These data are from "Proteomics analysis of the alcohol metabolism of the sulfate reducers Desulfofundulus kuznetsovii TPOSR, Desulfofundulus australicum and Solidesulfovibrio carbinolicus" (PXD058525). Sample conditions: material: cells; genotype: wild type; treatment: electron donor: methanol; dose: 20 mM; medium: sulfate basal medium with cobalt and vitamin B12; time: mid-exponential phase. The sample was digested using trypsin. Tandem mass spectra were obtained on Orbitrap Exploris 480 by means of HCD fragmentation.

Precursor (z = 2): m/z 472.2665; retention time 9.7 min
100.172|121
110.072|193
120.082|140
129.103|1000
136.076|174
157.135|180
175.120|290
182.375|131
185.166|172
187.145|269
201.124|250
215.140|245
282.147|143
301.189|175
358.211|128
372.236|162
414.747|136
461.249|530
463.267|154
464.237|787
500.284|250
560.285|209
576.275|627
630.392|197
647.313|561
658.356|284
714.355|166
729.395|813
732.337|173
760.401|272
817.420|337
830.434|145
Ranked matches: {"LTASAAAGPGK": 0.99}
PTMs: none; Molecular formula: C40H70N12O14; Calculated mass: 942.5134 Da; Mass error: +5.3 ppm; Intensity explained: 37%; Bond coverage: 6 of 10; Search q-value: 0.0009; Protein match: Translocation and assembly module TamB C-terminal domain-containing protein (C3Y92_15395, A0A4P6I3R0); Protein positions: 766-776; Stretches of unproven order: S4-A5, P9-K11
Peaks accounted for: y1-H2O = 129.103 | a2 = 187.145 | b2 = 215.140 | y3 = 301.189 | y4 = 358.211 | prec-H2O^2+ = 463.267 | y6 = 500.284 | y8 = 658.356 | y9 = 729.395 | y10 = 830.434
Looks chimeric with: QGLADAQSR (2+), giving y1 = 175.120 | y4 = 461.249 | y5 = 576.275 | y6 = 647.313 | y7 = 760.401 | y8 = 817.420